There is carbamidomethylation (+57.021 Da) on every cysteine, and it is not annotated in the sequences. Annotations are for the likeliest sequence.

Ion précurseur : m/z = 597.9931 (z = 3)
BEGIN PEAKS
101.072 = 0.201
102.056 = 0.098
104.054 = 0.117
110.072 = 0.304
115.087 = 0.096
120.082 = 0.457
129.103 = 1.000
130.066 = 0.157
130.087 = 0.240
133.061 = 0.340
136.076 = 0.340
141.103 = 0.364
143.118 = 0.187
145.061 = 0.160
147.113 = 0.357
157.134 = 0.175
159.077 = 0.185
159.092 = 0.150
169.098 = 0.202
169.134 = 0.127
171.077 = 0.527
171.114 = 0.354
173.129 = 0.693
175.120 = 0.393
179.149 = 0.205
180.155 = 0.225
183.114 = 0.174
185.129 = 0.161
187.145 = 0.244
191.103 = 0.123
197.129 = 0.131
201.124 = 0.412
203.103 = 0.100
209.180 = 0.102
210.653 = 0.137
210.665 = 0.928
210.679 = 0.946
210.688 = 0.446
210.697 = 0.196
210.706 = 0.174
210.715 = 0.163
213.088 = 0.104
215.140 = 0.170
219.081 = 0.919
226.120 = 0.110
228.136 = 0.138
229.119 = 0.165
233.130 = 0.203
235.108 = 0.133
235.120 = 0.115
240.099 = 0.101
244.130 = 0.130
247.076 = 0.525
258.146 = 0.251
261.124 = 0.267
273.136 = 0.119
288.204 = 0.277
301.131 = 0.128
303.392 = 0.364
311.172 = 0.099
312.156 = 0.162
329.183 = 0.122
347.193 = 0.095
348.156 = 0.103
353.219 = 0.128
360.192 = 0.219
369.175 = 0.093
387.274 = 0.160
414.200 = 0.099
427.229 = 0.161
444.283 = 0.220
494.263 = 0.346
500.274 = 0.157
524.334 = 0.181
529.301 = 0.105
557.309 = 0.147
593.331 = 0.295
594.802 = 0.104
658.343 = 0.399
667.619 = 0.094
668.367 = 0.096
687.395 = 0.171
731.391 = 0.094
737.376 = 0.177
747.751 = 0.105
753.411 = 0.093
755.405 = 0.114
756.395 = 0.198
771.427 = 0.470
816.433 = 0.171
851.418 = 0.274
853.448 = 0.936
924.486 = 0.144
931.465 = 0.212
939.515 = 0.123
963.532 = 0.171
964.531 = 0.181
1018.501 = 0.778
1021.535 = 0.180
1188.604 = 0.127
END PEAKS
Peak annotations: 147.113 y1+; 347.193 y3+; 494.263 y4+; 593.331 y5+; 756.395 y6+; 853.448 y7+; 427.229 y7++; 924.486 y8+; 1021.535 y9+; 159.077 b2+; 529.301 b5+; 658.343 b6+; 771.427 b7+; 939.515 b9+; 129.103 y1-H2O+; 130.087 y1-NH3+; 258.146 y2-H2O+; 329.183 y3-H2O+; 753.411 b7-H2O+; 348.156 internal-FAE; 360.192 internal-PYV; 500.274 internal-IKEE; 102.056 imm(E); 120.082 imm(F); 136.076 imm(Y)
What it could be: {"SAIKEEIPAPYVFAEK": "99%"}
Calculated monoisotopic mass: 1790.9455 Da
Matched intensity: 29%
Protein: Mitochondrial proton/calcium exchanger protein (Letm1, P91927)
Precursor neutral mass: 1790.957 Da
Residues the ladder does not order: S1-A2, I3-E5, A14-E15

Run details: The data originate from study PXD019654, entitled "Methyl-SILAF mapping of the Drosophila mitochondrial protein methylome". Derived from Drosophila melanogaster. Enzyme: trypsin. Ions fragmented via HCD.